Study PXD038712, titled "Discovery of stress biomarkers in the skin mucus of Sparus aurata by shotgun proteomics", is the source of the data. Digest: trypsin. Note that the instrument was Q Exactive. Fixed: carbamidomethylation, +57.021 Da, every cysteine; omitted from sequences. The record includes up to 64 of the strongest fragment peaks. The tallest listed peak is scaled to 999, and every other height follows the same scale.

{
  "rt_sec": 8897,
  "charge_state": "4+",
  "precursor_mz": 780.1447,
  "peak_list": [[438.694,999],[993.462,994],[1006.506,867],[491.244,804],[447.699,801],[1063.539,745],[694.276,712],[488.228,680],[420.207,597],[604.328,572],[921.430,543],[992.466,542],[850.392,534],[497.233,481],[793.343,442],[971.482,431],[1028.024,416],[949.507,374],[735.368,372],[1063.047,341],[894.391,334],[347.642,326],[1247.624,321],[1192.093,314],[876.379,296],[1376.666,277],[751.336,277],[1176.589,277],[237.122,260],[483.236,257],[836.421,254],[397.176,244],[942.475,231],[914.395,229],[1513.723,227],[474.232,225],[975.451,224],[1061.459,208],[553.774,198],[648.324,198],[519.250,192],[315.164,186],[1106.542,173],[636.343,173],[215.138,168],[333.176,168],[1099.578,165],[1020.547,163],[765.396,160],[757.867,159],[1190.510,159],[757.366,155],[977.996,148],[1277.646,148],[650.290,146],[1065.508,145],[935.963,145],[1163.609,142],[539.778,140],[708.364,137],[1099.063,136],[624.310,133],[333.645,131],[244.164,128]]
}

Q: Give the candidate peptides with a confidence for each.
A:
1. [Gln->pyro-Glu]-QSDKDHVTVIGAGVTLHEALAAADMLASEGK, near certain

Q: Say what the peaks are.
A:
438.694 → b8-H2O²⁺
993.462 → b9
1006.506 → y21²⁺
491.244 → y5
447.699 → b8²⁺
1063.539 → b21²⁺
694.276 → b6
488.228 → b9-H2O²⁺
420.207 → y4
604.328 → y6
921.430 → y9
992.466 → y10
850.392 → y8
497.233 → b9²⁺
793.343 → b7
971.482 → b19²⁺
1028.024 → b20²⁺
735.368 → y7
1063.047 → y22²⁺
894.391 → b8
347.642 → b6²⁺
1247.624 → y13
1192.093 → b24²⁺
876.379 → b8-H2O
1376.666 → y14
1176.589 → y12
237.122 → y5-H2O²⁺
397.176 → b7²⁺
942.475 → y19²⁺
1513.723 → y15
975.451 → b9-H2O
553.774 → b10²⁺
315.164 → y3-H2O
1106.542 → b10
215.138 → internal TL
333.176 → y3
757.867 → y15²⁺ iso1
757.366 → y15²⁺
977.996 → y20²⁺
935.963 → b18²⁺
1099.063 → b22²⁺
624.310 → y13²⁺

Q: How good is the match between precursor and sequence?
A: Calculated m/z 780.1435 implies an error of +1.6 ppm.

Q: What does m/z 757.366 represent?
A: The m/z 757.366 peak is y15²⁺, meaning the last 15 residues (HEALAAADMLASEGK), charge 2+.

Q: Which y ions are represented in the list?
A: y3, y4, y5, y6, y7, y8, y9, y10, y12, y13, y14, y15, y19, y20, y21 and y22.